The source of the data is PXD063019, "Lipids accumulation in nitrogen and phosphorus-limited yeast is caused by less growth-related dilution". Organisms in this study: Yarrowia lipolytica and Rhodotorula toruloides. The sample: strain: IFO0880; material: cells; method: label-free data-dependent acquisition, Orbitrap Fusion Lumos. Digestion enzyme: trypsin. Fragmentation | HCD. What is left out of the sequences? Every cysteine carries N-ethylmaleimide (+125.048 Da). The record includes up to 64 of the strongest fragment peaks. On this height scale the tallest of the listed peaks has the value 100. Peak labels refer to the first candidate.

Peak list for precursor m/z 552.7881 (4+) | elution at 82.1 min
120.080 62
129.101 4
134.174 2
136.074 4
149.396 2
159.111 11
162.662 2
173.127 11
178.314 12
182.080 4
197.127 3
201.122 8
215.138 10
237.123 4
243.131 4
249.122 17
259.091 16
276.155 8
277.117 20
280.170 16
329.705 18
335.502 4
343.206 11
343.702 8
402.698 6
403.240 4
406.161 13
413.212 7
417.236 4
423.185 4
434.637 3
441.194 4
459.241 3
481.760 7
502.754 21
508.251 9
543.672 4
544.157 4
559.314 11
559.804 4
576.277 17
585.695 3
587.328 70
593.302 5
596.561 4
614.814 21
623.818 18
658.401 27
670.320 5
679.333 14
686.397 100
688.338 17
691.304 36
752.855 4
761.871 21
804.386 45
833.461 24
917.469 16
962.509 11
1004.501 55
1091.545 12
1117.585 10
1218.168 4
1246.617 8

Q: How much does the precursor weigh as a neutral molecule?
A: Using (m/z − 1.00728) × 4, the mass is 2207.123 Da.

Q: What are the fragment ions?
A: y2 (276.155), y3 (413.212), y4 (576.277), y5 (691.304), y6 (804.386), y6++ (402.698), y7 (917.469), y7++ (459.241), y8 (1004.501), y8++ (502.754), y8+++ (335.502), y9 (1117.585), y10 (1246.617), y10++ (623.818), y11++ (688.338), y12++ (761.871), y12+++ (508.251), b3 (343.206), b5 (587.328), b6 (686.397), b6++ (343.702), b7 (833.461), b7++ (417.236), b8 (962.509), b8++ (481.760), b9 (1091.545), y1-H2O (129.101), y10-H2O++ (614.814), y11-H2O++ (679.333), a2 (159.111), a6 (658.401), int IS-CO (173.127), int IS (201.122), int EI-CO (215.138), int EI (243.131), int FE-CO (249.122), int EE (259.091), int FE (277.117), int FEE (406.161), imm. F (120.080), imm. Y (136.074)

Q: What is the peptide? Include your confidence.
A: SVRPFVFEEISLLDYHEK - 99%

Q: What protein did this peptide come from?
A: Double-strand break repair protein (FGENESH: predicted gene_8.427, A0A0K3CNF6, Rhodotorula toruloides), residues 335 to 352.

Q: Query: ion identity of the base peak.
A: Peak at m/z 686.397, assigned b6: the first 6 residues (SVRPFV), charge 1+.